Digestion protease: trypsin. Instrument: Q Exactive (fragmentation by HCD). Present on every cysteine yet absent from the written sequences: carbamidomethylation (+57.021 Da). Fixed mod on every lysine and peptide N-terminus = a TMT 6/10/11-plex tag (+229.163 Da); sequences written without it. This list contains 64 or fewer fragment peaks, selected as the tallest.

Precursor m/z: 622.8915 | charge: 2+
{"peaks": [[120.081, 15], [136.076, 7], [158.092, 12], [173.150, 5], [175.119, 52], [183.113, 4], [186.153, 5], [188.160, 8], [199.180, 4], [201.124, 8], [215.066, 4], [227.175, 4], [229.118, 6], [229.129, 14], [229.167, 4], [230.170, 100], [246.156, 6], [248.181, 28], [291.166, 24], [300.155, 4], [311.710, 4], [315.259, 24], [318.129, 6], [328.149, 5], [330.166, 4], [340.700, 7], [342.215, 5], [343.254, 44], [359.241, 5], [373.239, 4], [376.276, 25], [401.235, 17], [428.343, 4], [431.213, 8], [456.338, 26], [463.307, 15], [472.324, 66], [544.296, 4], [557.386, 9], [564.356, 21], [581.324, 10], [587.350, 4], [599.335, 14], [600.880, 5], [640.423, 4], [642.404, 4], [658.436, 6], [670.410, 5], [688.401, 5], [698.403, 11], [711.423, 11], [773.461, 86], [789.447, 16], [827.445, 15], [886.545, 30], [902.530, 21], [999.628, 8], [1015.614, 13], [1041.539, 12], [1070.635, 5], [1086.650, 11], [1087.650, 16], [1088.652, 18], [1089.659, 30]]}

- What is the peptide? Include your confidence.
  LITTDLLAR
Match probability: 99%

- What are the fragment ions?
  - 175.119: y1+
- 246.156: y2+
- 359.241: y3+
- 472.324: y4+
- 587.350: y5+
- 688.401: y6+
- 789.447: y7+
- 902.530: y8+
- 343.254: b1+
- 456.338: b2+
- 557.386: b3+
- 658.436: b4+
- 773.461: b5+
- 886.545: b6+
- 999.628: b7+
- 158.092: y1-NH3+
- 229.129: y2-NH3+
- 342.215: y3-NH3+
- 640.423: b4-H2O+
- 315.259: a1+
- 428.343: a2+
- 199.180: int. LL-CO
- 201.124: int. DL-CO
- 227.175: int. LL
- 229.118: int. DL
- 318.129: int. TTD
- 330.166: int. TDL
- 431.213: int. ITTD
- 230.170: cleaved tag